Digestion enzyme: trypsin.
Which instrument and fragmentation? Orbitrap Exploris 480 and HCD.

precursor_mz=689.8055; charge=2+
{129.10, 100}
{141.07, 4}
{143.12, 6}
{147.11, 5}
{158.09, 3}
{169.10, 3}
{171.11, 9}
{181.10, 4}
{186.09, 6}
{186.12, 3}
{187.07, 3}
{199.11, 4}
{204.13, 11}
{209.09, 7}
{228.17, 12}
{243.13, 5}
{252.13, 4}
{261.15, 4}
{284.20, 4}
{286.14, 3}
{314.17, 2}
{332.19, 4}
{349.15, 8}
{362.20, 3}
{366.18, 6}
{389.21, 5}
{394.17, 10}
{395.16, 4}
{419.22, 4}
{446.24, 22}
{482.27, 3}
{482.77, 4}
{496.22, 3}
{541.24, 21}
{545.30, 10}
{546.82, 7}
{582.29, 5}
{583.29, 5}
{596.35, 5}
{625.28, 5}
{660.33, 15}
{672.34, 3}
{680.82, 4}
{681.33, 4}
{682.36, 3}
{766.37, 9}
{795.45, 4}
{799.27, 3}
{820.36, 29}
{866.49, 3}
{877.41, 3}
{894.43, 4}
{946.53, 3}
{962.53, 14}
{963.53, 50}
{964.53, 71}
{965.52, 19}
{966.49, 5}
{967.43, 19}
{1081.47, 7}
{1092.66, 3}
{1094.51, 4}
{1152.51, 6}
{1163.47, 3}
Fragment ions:
y1-H2O: 129.10
y1: 147.11
internal GGA: 186.09
y2-H2O: 186.12
a2: 199.11
y2: 204.13
b2-H2O: 209.09
y4: 332.19
y5: 389.21
b4-H2O: 394.17
b4-NH3: 395.16
y6: 446.24
y11++: 541.24
y7: 545.30
y13++: 625.28
y8: 660.33
y9: 820.36
y10: 967.43
y11: 1081.47
y12: 1152.51
Best hit: EPANFC(+57.02)DVGGGAGK (99%)
Monoisotopic mass: 1377.5983 Da
Neutral mass: 1377.596 Da
Further peaks fit a co-eluting peptide: AVLEAQGSIM(+15.99)TNK, charge 2, m/z 689.36; its peaks: b2 171.11, y2 261.15, b3 284.20, y3 362.20, y7 766.37, y8 894.43, y10 1094.51